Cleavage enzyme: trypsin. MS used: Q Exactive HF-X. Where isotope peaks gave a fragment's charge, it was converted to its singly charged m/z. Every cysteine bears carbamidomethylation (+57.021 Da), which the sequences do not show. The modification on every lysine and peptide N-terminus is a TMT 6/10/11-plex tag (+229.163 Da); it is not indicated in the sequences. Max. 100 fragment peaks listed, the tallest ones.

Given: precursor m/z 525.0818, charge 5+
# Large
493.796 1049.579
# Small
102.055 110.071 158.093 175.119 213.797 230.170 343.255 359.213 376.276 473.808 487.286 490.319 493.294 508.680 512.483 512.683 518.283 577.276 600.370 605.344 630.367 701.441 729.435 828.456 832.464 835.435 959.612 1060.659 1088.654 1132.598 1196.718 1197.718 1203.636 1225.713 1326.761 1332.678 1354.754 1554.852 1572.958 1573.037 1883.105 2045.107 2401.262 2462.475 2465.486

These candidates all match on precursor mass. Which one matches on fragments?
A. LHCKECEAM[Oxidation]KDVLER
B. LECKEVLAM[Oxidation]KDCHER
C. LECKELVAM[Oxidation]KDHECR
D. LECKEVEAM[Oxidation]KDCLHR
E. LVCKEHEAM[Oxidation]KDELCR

LVCKEHEAM[Oxidation]KDELCR (E). Matched b and y ion counts: 2 for A, 2 for B, 2 for C, 2 for D and 8 for E.

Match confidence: 99%
What each peak is: b5 1088.654; Imm-H 110.071; tag ion 230.170; y8-CH4SO 1203.636; b6 1225.713; a6 1197.718; y1 175.119; y9-CH4SO 1332.678; a5 1060.659; b4 959.612; b7 1354.754; b11 2045.107; y7-CH4SO 1132.598; y4 577.276; Imm-E 102.055; a7 1326.761; b1 343.255; y1-NH3 158.093